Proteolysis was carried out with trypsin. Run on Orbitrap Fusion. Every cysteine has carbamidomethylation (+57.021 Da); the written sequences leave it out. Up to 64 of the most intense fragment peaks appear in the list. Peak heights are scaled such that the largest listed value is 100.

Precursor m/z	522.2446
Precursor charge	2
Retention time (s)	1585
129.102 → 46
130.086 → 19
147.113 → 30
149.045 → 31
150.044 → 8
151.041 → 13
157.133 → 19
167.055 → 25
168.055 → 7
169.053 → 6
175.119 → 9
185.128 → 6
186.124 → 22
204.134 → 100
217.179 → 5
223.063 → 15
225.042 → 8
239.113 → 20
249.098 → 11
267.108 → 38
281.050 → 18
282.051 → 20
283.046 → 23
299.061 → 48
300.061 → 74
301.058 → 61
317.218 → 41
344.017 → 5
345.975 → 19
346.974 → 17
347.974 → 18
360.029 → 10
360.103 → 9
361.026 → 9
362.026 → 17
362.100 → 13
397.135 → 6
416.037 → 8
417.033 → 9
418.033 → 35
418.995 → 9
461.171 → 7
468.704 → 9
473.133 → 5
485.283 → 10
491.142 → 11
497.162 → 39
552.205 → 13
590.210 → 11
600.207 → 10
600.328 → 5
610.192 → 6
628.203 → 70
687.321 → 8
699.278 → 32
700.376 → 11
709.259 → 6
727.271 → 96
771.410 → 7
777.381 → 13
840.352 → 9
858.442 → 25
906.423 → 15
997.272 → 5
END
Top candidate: HEDDMVIGK
Confidence in the match: very high, 99%
Alternative assignments: -
Precursor mass error: -0.7 ppm; Neutral mass: 1042.475 Da; Residues whose order the peaks leave open: none
Annotation: 129.102 y1-H2O+; 130.086 y1-NH3+; 147.113 y1+; 186.124 y2-H2O+; 204.134 y2+; 239.113 a2+; 249.098 b2-H2O+; 267.108 b2+; 317.218 y3+; 360.103 int. EDD; 362.100 int. DDM; 461.171 int. DDMV; 491.142 int. EDDM; 497.162 b4+; 600.207 a5+; 610.192 b5-H2O+; 628.203 b5+; 699.278 a6+; 709.259 b6-H2O+; 727.271 b6+; 777.381 y7+; 840.352 b7+; 906.423 y8+